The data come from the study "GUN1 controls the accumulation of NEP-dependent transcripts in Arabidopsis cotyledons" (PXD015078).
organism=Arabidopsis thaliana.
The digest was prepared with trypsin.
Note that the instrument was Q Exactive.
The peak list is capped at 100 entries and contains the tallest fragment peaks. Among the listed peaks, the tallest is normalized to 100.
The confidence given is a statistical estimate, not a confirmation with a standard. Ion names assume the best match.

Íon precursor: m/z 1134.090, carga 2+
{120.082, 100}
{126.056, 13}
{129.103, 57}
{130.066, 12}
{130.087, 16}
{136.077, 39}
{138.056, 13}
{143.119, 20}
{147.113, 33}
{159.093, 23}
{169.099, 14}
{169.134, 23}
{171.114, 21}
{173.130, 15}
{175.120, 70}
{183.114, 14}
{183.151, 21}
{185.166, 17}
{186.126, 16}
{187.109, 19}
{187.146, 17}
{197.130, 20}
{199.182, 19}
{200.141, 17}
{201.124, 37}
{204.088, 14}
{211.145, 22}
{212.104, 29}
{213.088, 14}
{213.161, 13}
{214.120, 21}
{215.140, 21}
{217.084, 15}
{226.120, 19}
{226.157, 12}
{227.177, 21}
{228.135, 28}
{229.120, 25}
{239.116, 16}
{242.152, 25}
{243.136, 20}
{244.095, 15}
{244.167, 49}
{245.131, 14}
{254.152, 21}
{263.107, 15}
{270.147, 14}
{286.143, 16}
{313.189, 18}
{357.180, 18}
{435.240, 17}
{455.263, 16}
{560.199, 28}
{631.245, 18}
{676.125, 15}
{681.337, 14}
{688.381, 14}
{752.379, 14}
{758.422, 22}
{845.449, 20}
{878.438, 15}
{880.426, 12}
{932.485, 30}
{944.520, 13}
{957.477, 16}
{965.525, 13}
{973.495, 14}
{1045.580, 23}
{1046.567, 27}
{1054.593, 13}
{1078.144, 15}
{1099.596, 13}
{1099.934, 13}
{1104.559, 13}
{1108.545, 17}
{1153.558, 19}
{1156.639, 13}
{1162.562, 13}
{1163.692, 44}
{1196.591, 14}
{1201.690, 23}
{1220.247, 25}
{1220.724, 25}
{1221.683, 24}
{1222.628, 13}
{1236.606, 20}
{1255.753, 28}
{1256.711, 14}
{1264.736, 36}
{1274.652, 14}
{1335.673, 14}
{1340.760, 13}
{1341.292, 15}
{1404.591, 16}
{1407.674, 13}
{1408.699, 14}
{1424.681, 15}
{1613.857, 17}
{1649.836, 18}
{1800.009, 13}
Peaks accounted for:
- 147.113: y1
- 244.167: y2
- 1046.567: y9
- 758.422: y13++
- 239.116: b2
- 681.337: b6
- 752.379: b7
- 880.426: b8
- 1108.545: b10
- 1407.674: b13
- 129.103: y1-H2O
- 130.087: y1-NH3
- 226.157: y2-H2O
- 1274.652: b12-H2O
- 120.082: immonium F
Assignment: HTNSQLAQEVLADFENLLPK
Estimated probability: 90%
Runners-up: none
PTMs: none; Monoisotopic mass: 2266.1594 Da; Cleavages seen: 9 of 19; Residues the ladder does not order: H1-T2, N3-L6, E9-V10, A12-D13, F14-L18